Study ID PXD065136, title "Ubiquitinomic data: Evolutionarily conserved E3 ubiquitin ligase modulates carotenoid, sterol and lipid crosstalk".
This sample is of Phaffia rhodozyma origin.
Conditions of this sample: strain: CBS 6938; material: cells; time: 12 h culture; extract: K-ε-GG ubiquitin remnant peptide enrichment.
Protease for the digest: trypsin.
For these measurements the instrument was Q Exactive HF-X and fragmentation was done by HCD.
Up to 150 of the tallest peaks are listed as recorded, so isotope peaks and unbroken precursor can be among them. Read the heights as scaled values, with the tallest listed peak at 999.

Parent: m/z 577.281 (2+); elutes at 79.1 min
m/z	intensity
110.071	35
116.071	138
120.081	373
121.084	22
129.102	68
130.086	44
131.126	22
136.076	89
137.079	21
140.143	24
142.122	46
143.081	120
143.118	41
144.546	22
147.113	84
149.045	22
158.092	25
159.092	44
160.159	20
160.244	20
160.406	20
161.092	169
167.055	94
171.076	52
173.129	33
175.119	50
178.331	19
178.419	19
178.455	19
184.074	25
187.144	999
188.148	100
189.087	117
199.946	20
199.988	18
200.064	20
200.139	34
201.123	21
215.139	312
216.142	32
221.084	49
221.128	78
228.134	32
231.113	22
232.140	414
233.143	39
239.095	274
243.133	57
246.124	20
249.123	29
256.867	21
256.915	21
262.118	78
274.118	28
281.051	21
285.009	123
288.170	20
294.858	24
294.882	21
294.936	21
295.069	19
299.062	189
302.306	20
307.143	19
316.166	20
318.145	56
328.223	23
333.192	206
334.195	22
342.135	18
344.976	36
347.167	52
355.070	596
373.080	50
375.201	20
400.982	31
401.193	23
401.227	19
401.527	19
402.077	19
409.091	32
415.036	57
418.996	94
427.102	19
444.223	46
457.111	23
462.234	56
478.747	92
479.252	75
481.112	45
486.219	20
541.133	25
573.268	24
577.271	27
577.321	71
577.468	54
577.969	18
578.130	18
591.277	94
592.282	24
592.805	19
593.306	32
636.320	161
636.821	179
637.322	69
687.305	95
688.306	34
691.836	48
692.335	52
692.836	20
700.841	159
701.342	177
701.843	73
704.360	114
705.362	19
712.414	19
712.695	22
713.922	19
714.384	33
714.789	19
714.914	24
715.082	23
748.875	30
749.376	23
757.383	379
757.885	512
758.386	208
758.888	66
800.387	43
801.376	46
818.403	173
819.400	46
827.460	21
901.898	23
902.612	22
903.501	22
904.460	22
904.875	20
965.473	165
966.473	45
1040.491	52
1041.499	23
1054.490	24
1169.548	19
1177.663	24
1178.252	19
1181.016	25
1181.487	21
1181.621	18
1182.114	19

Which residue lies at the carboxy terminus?
Lysine, i.e. K.

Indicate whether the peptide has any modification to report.
No, nothing to report.

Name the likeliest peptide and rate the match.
{"STFNLEEWK": "99%"}

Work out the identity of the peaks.
120.081: immonium F; 121.084: immonium F M+1; 129.102: y1-H2O; 130.086: y1-NH3; 147.113: y1; 159.092: immonium W; 161.092: a2; 171.076: b2-H2O; 189.087: b2; 316.166: y2-NH3; 318.145: b3-H2O; 333.192: y2; 334.195: y2 M+1; 375.201: int(FNL); 401.193: y6-NH3^2; 444.223: y3-H2O; 462.234: y3; 486.219: int(NLEE); 573.268: y4-H2O; 591.277: y4; 592.282: y4 M+1; 704.360: y5; 705.362: y5 M+1; 800.387: y6-H2O; 801.376: y6-NH3; 818.403: y6; 819.400: y6 M+1; 965.473: y7; 966.473: y7 M+1

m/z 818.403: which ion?
The peak at m/z 818.403 is y6: the last 6 residues (NLEEWK), charge 1+.

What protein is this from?
Translation elongation factor EF-1 gamma (A0A0F7SRQ0), residues 268 to 276.